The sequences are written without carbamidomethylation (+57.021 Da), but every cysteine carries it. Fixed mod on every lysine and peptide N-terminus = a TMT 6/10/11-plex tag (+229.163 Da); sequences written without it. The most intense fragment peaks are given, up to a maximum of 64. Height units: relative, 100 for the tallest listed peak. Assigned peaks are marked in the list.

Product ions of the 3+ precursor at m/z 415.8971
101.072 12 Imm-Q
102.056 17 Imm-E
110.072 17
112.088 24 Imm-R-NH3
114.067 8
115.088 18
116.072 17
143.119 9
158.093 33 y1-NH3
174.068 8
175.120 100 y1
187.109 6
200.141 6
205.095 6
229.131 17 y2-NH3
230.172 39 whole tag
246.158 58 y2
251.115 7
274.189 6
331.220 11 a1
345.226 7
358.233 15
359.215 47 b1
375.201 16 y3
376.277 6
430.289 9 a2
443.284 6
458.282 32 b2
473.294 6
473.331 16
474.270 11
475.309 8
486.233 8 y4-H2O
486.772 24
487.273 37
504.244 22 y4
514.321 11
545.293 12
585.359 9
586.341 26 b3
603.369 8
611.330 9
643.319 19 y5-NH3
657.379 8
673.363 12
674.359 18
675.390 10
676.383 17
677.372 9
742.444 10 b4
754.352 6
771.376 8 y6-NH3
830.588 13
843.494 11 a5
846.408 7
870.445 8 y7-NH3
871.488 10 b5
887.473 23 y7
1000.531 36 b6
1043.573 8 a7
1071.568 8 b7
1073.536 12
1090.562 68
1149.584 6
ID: EVQREEAR 0.99
PTMs: only the fixed ones
Calculated mass: 1244.6676 Da
Error: +1.5 ppm
Bonds covered: 7 of 7

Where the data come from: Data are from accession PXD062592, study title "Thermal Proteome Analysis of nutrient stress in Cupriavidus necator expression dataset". The sample was sourced from Cupriavidus necator H16. Sample conditions: strain: H16; material: cells. Protease for the digest: trypsin. Recorded on Q Exactive. Fragment m/z values are singly charged equivalents where a charge could be assigned, and as recorded otherwise.